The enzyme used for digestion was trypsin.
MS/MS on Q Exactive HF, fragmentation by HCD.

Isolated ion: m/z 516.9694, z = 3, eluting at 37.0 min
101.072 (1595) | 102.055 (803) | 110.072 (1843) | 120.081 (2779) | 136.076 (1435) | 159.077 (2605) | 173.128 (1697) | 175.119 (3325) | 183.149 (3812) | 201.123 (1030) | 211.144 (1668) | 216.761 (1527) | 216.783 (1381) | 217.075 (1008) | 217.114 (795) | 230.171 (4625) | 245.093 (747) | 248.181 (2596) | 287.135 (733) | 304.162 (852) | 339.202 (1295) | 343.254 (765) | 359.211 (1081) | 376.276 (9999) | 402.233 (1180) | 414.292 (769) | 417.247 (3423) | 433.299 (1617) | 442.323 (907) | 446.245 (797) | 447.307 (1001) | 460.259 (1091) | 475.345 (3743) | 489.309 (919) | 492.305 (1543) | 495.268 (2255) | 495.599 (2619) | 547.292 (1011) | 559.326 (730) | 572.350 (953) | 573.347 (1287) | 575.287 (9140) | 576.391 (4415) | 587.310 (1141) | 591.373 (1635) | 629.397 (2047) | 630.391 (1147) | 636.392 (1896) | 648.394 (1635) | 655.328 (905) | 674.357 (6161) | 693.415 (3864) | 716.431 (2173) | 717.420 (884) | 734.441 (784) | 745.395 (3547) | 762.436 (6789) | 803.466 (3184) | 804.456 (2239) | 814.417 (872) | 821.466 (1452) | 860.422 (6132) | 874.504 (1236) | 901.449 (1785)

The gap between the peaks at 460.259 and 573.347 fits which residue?
Subtraction gives 113.088, which matches the residue mass of leucine or isoleucine (L/I) (113.084).

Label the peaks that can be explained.
102.055 (immonium E), 230.171 (intact tag), 359.211 (b1+), 376.276 (y1+), 460.259 (b2+), 475.345 (y2+), 573.347 (b3+), 576.391 (y3+), 745.395 (b5+), 860.422 (b6+)

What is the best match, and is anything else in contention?
[+229.1629]-ETLGDDITVK[+229.1629], 0.99

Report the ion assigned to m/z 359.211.
That peak, m/z 359.211, is b1+: the first residue (E), charge 1+.

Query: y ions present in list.
y1, y2 and y3.